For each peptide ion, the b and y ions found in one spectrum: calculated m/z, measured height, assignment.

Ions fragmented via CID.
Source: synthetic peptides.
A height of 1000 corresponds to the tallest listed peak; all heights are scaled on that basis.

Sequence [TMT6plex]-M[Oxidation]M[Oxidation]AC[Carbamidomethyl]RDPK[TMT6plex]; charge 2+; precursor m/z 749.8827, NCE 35
1. Peak: 376.276 / 222 = y1
2. Peak: 456.209 / 111 = b5^2
3. Peak: 488.266 / 222 = y6^2
4. Peak: 513.722 / 333 = b6^2
5. Peak: 524.241 / 444 = b2
6. Peak: 562.248 / 1000 = b7^2
7. Peak: 595.278 / 333 = b3
8. Peak: 975.524 / 222 = y6

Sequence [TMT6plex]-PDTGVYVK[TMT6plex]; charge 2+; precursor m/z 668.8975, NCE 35
1. Peak: 376.276 / 370 = y1
2. Peak: 397.752 / 20 = y5^2
3. Peak: 442.250 / 1000 = b2
4. Peak: 475.344 / 180 = y2
5. Peak: 543.298 / 100 = b3
6. Peak: 600.319 / 130 = b4
7. Peak: 638.407 / 410 = y3
8. Peak: 699.387 / 210 = b5
9. Peak: 737.476 / 90 = y4
10. Peak: 794.497 / 200 = y5
11. Peak: 862.451 / 210 = b6
12. Peak: 895.545 / 960 = y6
13. Peak: 961.519 / 230 = b7
14. Peak: 1010.572 / 60 = y7

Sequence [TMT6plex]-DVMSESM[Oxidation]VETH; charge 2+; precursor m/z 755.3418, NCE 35
1. Peak: 257.124 / 212 = y2
2. Peak: 345.197 / 151 = b1
3. Peak: 386.167 / 121 = y3
4. Peak: 444.266 / 91 = b2
5. Peak: 485.235 / 91 = y4
6. Peak: 533.713 / 30 = y9^2
7. Peak: 575.306 / 303 = b3
8. Peak: 583.247 / 61 = y10^2
9. Peak: 632.271 / 151 = y5
10. Peak: 662.338 / 212 = b4
11. Peak: 719.303 / 1000 = y6
12. Peak: 791.381 / 545 = b5
13. Peak: 848.345 / 61 = y7
14. Peak: 878.413 / 182 = b6
15. Peak: 935.378 / 121 = y8
16. Peak: 1025.448 / 364 = b7
17. Peak: 1066.418 / 61 = y9
18. Peak: 1124.516 / 394 = b8
19. Peak: 1165.486 / 151 = y10
20. Peak: 1253.559 / 636 = b9
21. Peak: 1354.607 / 758 = b10

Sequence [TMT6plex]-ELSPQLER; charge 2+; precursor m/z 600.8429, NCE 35
1. Peak: 175.119 / 190 = y1
2. Peak: 304.162 / 50 = y2
3. Peak: 321.682 / 10 = y5^2
4. Peak: 359.213 / 660 = b1
5. Peak: 417.246 / 70 = y3
6. Peak: 472.297 / 430 = b2
7. Peak: 545.304 / 20 = y4
8. Peak: 559.329 / 1000 = b3
9. Peak: 642.357 / 400 = y5
10. Peak: 656.382 / 30 = b4
11. Peak: 729.389 / 510 = y6
12. Peak: 784.440 / 760 = b5
13. Peak: 842.473 / 730 = y7
14. Peak: 897.524 / 480 = b6
15. Peak: 1026.567 / 970 = b7

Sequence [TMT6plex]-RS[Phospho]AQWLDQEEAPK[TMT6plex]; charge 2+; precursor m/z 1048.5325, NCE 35
1. Peak: 376.276 / 110 = y1
2. Peak: 386.271 / 100 = b1
3. Peak: 473.328 / 650 = y2
4. Peak: 526.268 / 140 = b6^2
5. Peak: 544.366 / 350 = y3
6. Peak: 672.854 / 30 = y9^2
7. Peak: 673.408 / 170 = y4
8. Peak: 752.365 / 70 = b4
9. Peak: 772.401 / 20 = y11^2
10. Peak: 776.853 / 10 = b10^2
11. Peak: 802.451 / 90 = y5
12. Peak: 812.372 / 40 = b11^2
13. Peak: 860.898 / 20 = b12^2
14. Peak: 930.509 / 1000 = y6
15. Peak: 938.445 / 70 = b5
16. Peak: 1051.529 / 50 = b6
17. Peak: 1158.620 / 120 = y8
18. Peak: 1166.556 / 730 = b7
19. Peak: 1294.614 / 40 = b8
20. Peak: 1344.700 / 150 = y9
21. Peak: 1423.657 / 70 = b9
22. Peak: 1472.758 / 110 = y10
23. Peak: 1543.795 / 140 = y11
24. Peak: 1552.699 / 140 = b10
25. Peak: 1623.737 / 190 = b11
26. Peak: 1710.794 / 20 = y12

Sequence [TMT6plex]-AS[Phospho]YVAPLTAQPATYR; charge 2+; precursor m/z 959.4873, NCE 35
1. Peak: 301.207 / 70 = b1
2. Peak: 338.182 / 10 = y2
3. Peak: 403.711 / 20 = y7^2
4. Peak: 439.230 / 30 = y3
5. Peak: 468.206 / 50 = b2
6. Peak: 559.304 / 30 = y10^2
7. Peak: 594.822 / 20 = y11^2
8. Peak: 607.320 / 250 = y5
9. Peak: 631.269 / 90 = b3
10. Peak: 644.356 / 70 = y12^2
11. Peak: 725.888 / 50 = y13^2
12. Peak: 730.337 / 620 = b4
13. Peak: 735.378 / 170 = y6
14. Peak: 801.375 / 640 = b5
15. Peak: 806.416 / 160 = y7
16. Peak: 809.387 / 60 = y14^2
17. Peak: 898.427 / 310 = b6
18. Peak: 907.463 / 230 = y8
19. Peak: 1011.511 / 70 = b7
20. Peak: 1020.547 / 80 = y9
21. Peak: 1112.559 / 50 = b8
22. Peak: 1117.600 / 1000 = y10
23. Peak: 1183.596 / 60 = b9
24. Peak: 1188.637 / 650 = y11
25. Peak: 1287.706 / 210 = y12
26. Peak: 1311.655 / 120 = b10
27. Peak: 1450.769 / 290 = y13
28. Peak: 1479.745 / 10 = b12
29. Peak: 1617.767 / 20 = y14
30. Peak: 1743.856 / 50 = b14

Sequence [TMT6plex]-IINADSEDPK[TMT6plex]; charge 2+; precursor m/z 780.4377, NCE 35
1. Peak: 343.254 / 50 = b1
2. Peak: 376.276 / 60 = y1
3. Peak: 456.338 / 40 = b2
4. Peak: 473.328 / 1000 = y2
5. Peak: 570.381 / 50 = b3
6. Peak: 588.355 / 20 = y3
7. Peak: 641.418 / 30 = b4
8. Peak: 756.445 / 190 = b5
9. Peak: 804.430 / 70 = y5
10. Peak: 843.477 / 20 = b6
11. Peak: 919.457 / 20 = y6
12. Peak: 972.520 / 40 = b7
13. Peak: 990.494 / 20 = y7
14. Peak: 1087.547 / 960 = b8
15. Peak: 1104.537 / 30 = y8
16. Peak: 1217.621 / 40 = y9

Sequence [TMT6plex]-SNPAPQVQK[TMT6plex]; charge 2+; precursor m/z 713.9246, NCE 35
1. Peak: 317.202 / 98 = b1
2. Peak: 376.276 / 342 = y1
3. Peak: 414.761 / 85 = y5^2
4. Peak: 431.245 / 329 = b2
5. Peak: 498.806 / 37 = y7^2
6. Peak: 504.334 / 171 = y2
7. Peak: 528.298 / 98 = b3
8. Peak: 555.827 / 37 = y8^2
9. Peak: 599.335 / 463 = b4
10. Peak: 603.403 / 159 = y3
11. Peak: 696.388 / 1000 = b5
12. Peak: 731.461 / 110 = y4
13. Peak: 824.446 / 122 = b6
14. Peak: 828.514 / 695 = y5
15. Peak: 899.551 / 73 = y6
16. Peak: 923.515 / 122 = b7
17. Peak: 996.604 / 427 = y7
18. Peak: 1051.573 / 159 = b8
19. Peak: 1110.647 / 85 = y8

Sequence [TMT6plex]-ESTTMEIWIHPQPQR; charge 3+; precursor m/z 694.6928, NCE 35
1. Peak: 313.174 / 20 = y5^2
2. Peak: 359.213 / 10 = b1
3. Peak: 381.704 / 120 = y6^2
4. Peak: 400.230 / 70 = y3
5. Peak: 438.246 / 20 = y7^2
6. Peak: 446.245 / 10 = b2
7. Peak: 528.289 / 30 = y4
8. Peak: 531.286 / 90 = y8^2
9. Peak: 587.828 / 90 = y9^2
10. Peak: 625.342 / 1000 = y5
11. Peak: 648.340 / 70 = b4
12. Peak: 652.349 / 20 = y10^2
13. Peak: 717.869 / 50 = y11^2
14. Peak: 729.368 / 240 = b10^2
15. Peak: 762.401 / 480 = y6
16. Peak: 777.895 / 20 = b11^2
17. Peak: 779.381 / 60 = b5
18. Peak: 841.924 / 130 = b12^2
19. Peak: 862.433 / 10 = y14^2
20. Peak: 875.485 / 140 = y7
21. Peak: 890.451 / 10 = b13^2
22. Peak: 908.423 / 290 = b6
23. Peak: 954.480 / 80 = b14^2
24. Peak: 1021.507 / 340 = b7
25. Peak: 1061.564 / 70 = y8
26. Peak: 1174.648 / 10 = y9
27. Peak: 1207.587 / 110 = b8
28. Peak: 1320.671 / 160 = b9

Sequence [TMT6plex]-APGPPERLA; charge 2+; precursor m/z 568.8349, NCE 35
1. Peak: 301.207 / 470 = b1
2. Peak: 341.698 / 40 = y6^2
3. Peak: 359.240 / 120 = y3
4. Peak: 398.260 / 40 = b2
5. Peak: 418.735 / 40 = y8^2
6. Peak: 455.282 / 150 = b3
7. Peak: 467.769 / 370 = b7^2
8. Peak: 488.283 / 10 = y4
9. Peak: 524.311 / 90 = b8^2
10. Peak: 552.334 / 60 = b4
11. Peak: 585.336 / 30 = y5
12. Peak: 682.388 / 70 = y6
13. Peak: 739.410 / 50 = y7
14. Peak: 778.430 / 130 = b6
15. Peak: 836.462 / 1000 = y8

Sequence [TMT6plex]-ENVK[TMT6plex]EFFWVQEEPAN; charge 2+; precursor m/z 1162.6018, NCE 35
1. Peak: 473.256 / 20 = b2
2. Peak: 572.324 / 10 = b3
3. Peak: 676.884 / 60 = b7^2
4. Peak: 687.294 / 20 = y6
5. Peak: 769.924 / 60 = b8^2
6. Peak: 786.363 / 10 = y7
7. Peak: 819.458 / 150 = b9^2
8. Peak: 883.488 / 160 = b10^2
9. Peak: 926.478 / 30 = y13^2
10. Peak: 929.582 / 20 = b4
11. Peak: 948.009 / 180 = b11^2
12. Peak: 972.442 / 20 = y8
13. Peak: 983.499 / 30 = y14^2
14. Peak: 1012.530 / 1000 = b12^2
15. Peak: 1058.625 / 50 = b5
16. Peak: 1061.057 / 70 = b13^2
17. Peak: 1096.575 / 180 = b14^2
18. Peak: 1119.510 / 20 = y9
19. Peak: 1205.693 / 40 = b6
20. Peak: 1352.761 / 90 = b7
21. Peak: 1538.841 / 50 = b8
22. Peak: 1637.909 / 120 = b9
23. Peak: 1765.968 / 20 = b10